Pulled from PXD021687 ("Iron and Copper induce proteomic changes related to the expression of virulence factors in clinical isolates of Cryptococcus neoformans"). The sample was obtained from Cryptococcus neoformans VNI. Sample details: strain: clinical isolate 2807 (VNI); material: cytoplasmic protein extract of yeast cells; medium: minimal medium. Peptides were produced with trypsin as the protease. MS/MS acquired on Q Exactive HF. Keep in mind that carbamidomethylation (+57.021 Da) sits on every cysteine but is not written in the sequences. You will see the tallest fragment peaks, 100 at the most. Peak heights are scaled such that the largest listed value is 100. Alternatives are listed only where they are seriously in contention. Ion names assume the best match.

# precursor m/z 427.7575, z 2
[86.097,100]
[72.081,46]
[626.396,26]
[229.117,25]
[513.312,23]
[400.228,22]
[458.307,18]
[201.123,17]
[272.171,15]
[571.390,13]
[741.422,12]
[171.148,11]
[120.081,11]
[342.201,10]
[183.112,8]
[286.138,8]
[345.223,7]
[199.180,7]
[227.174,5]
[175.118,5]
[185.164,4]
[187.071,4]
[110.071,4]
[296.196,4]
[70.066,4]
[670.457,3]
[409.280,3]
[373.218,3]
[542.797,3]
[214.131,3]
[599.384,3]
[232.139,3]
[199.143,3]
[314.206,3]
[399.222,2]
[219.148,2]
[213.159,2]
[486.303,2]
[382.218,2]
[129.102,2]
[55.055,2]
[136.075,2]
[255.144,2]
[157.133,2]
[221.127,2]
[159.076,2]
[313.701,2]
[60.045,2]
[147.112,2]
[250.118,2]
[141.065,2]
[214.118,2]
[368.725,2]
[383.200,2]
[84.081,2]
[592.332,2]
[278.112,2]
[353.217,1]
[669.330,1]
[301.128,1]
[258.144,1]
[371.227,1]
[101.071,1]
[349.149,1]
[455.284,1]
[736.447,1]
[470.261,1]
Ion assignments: imm. P at 70.07, imm. L/I at 86.10, imm. Q at 101.07, y1 at 175.12, int LL-CO at 199.18, a2 at 201.12, int LL at 227.17, b2 at 229.12, y2-NH3 at 255.14, y2 at 272.17, y5++ at 313.70, a3 at 314.21, b3 at 342.20, y3-H2O at 382.22, y3-NH3 at 383.20, y3 at 400.23, b4 at 455.28, int DLLQ at 470.26, y4 at 513.31, y5 at 626.40, y6 at 741.42
Peptide call: LDLLQPR (prob. 99%)
Mods: none
Elemental formula: C38H67N11O11
Theoretical neutral mass: 853.5022 Da
Precursor mass error: -2.0 ppm
Share of listed intensity explained: 58%
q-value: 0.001
Protein: methionine--tRNA ligase (CNAG_01305, J9VK45)
Position in protein: 223-229
Organism: Cryptococcus neoformans
Order not shown by the fragments: none